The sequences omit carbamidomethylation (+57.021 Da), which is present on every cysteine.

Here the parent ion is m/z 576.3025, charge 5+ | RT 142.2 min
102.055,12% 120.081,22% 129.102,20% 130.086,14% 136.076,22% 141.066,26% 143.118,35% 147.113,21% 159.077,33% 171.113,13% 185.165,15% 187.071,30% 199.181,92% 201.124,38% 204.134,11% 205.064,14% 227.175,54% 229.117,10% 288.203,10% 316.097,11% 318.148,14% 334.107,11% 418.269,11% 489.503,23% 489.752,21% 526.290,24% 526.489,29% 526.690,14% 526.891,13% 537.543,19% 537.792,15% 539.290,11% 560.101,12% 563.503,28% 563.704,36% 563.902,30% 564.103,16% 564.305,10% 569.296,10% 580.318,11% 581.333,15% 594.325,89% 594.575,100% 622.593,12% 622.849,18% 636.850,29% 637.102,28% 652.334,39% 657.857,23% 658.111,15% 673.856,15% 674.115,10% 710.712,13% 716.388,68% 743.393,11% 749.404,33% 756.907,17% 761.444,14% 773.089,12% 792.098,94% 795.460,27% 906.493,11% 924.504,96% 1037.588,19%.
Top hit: GEM[+15.9949]GLGAVPGRQAAFREGLEQAVRYAK 90%
Mods: oxidation on M3
Formula: C124H201N39O38S
Bonds covered: 7 of 26
Protein: Putative hydroxypyruvate isomerase (HYI, Q5T013)
Protein's organism: Homo sapiens
Order not fixed by the main ion series: G1-E2, G4-L5, P9-A26
Explained peaks: 792.098 -> y22^3, 716.388 -> y19^3, 201.124 -> y2-NH3, 563.704 -> p-CH4SO^5 M+1, 749.404 -> y20^3, 159.077 -> a2, 563.902 -> p-CH4SO^5 M+2, 187.071 -> b2, 563.503 -> p-CH4SO^5, 120.081 -> imm. F, 136.076 -> imm. Y, 147.113 -> y1, 129.102 -> y1-H2O, 564.103 -> p-CH4SO^5 M+3, 130.086 -> y1-NH3, 318.148 -> internal M[+15.9949]GL, 102.055 -> imm. E, 773.089 -> y21^3, 316.097 -> b3-H2O, 334.107 -> b3

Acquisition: Derived from Homo sapiens. Sample details: method: Q Exactive, LC-MS/MS. The protease used was trypsin. The fragments were produced by HCD.